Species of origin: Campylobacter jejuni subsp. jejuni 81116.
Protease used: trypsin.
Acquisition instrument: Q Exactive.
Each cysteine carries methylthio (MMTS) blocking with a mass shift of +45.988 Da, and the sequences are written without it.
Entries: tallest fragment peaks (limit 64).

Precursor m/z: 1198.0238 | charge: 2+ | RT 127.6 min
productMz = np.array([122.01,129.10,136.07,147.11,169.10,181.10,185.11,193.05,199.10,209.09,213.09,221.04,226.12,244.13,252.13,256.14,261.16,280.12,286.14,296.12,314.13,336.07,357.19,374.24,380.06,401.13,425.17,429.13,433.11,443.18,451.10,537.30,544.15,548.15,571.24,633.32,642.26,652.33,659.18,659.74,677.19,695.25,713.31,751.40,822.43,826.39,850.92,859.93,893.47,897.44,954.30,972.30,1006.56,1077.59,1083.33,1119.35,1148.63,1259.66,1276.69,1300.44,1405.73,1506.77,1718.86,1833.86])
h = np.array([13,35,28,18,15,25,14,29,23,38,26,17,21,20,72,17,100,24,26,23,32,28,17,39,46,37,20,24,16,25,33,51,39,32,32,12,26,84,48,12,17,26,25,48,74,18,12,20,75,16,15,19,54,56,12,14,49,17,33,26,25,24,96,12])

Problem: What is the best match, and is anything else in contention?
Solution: EPACDDPDTEQAALAAVDYINK
Match probability: 99%

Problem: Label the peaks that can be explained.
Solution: y1 = 147.11, y2 = 261.16, y3 = 374.24, y4 = 537.30, y5 = 652.33, y6 = 751.40, y7 = 822.43, y8 = 893.47, y9 = 1006.56, y10 = 1077.59, y11 = 1148.63, y12 = 1276.69, y13 = 1405.73, y14 = 1506.77, y16 = 1718.86, y16^2+ = 859.93, b6 = 677.19, b10 = 1119.35, y1-H2O = 129.10, y2-NH3 = 244.13, y12-NH3 = 1259.66, y16-H2O^2+ = 850.92, b2-H2O = 209.09, b4-H2O = 429.13, b5-H2O = 544.15, b6-H2O = 659.18, b9-H2O = 972.30, b12-H2O = 1300.44, int. PA = 169.10, int. AC-CO = 193.05, int. DP = 213.09, int. AC = 221.04, int. PDT-H2O = 296.12, int. PDT = 314.13, int. ACD = 336.07, int. CDD = 380.06, int. PDTE = 443.18, int. ACDD = 451.10, int. PACDD = 548.15, int. PDTEQ = 571.24, imm Y = 136.07

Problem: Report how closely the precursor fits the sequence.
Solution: The deviation from the calculated m/z of 1198.0250 is -1.0 ppm.

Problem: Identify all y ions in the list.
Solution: y1, y2, y3, y4, y5, y6, y7, y8, y9, y10, y11, y12, y13, y14 and y16.